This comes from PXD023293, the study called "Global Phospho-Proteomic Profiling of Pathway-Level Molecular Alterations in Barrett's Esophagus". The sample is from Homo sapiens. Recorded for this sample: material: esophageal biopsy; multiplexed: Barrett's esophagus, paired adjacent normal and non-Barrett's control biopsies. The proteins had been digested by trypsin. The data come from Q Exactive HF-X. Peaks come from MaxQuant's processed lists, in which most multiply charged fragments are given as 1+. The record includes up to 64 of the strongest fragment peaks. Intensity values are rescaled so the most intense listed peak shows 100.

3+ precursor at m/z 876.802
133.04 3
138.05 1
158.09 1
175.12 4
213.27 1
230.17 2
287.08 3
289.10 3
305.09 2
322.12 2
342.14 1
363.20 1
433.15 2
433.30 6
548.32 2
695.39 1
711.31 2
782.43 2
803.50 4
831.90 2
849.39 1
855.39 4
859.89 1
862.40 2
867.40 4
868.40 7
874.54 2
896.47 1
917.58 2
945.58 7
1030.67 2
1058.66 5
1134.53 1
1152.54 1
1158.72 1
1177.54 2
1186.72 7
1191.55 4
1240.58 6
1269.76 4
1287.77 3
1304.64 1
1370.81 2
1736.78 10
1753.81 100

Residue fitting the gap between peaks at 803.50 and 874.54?
The spacing of 71.04 matches alanine (A), whose residue mass is 71.04.

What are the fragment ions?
[(433.30, "y2 +GK(tmt)"), (548.32, "y3 +D"), (695.39, "y4 +F"), (782.43, "y5 +S"), (896.47, "y6 +N"), (1240.58, "y9 +PSC(cam)"), (803.50, "b3 +(tmt)-TK(tmt)D"), (874.54, "b4 +A"), (945.58, "b5 +A"), (1058.66, "b6 +I"), (1186.72, "b7 +Q"), (1287.77, "b8 +T"), (1269.76, "b8-18"), (1370.81, "b9-18"), (917.58, "a5"), (1030.67, "a6"), (1158.72, "a7"), (133.04, "C(cam) immonium"), (230.17, "intact tag")]

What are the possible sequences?
(tmt)-TK(tmt)DAAIQTTPSC(cam)NSFDGK(tmt)
Confidence: 99%
Alternatives: -

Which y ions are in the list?
y2, y3, y4, y5, y6 and y9.